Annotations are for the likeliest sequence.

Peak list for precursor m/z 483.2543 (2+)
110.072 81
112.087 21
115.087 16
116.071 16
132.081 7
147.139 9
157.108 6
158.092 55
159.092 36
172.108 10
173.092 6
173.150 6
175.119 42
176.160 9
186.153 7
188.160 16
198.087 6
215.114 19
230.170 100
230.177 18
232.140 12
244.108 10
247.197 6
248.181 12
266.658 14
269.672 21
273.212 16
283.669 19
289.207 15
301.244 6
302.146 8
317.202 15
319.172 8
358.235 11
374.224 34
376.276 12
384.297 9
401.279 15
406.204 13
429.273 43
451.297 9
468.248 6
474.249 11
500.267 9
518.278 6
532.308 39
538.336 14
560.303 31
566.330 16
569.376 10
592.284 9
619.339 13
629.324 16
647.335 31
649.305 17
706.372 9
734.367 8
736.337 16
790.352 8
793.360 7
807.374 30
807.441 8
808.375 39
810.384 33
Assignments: 175.119 is y1+; 232.140 is y2+; 319.172 is y3+; 406.204 is y4+; 592.284 is y5+; 649.305 is y6+; 317.202 is b1+; 374.224 is b2+; 560.303 is b3+; 647.335 is b4+; 734.367 is b5+; 157.108 is y1-H2O+; 158.092 is y1-NH3+; 215.114 is y2-NH3+; 302.146 is y3-NH3+; 629.324 is b4-H2O+; 289.207 is a1+; 532.308 is a3+; 619.339 is a4+; 706.372 is a5+; 474.249 is p-H2O++; 112.087 is imm R-NH3; 159.092 is imm W; 230.170 is tag ion
Interpretation: (+229.16)-SGWSSGR
Match probability: 99%
Runners-up: none
PTMs: a TMT 6/10/11-plex tag on the N-terminus | Elemental formula: C38[13C]4H65N12[15N]O13 | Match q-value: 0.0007 | Organism: Homo sapiens | Observed mass: 964.494 Da | Residues the ladder does not order: none

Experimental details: Source species: Homo sapiens. Recorded for this sample: run type: fraction series; material: cells; fraction: 5. The digest was prepared with trypsin. Spectra from Q Exactive HF, fragmentation method HCD.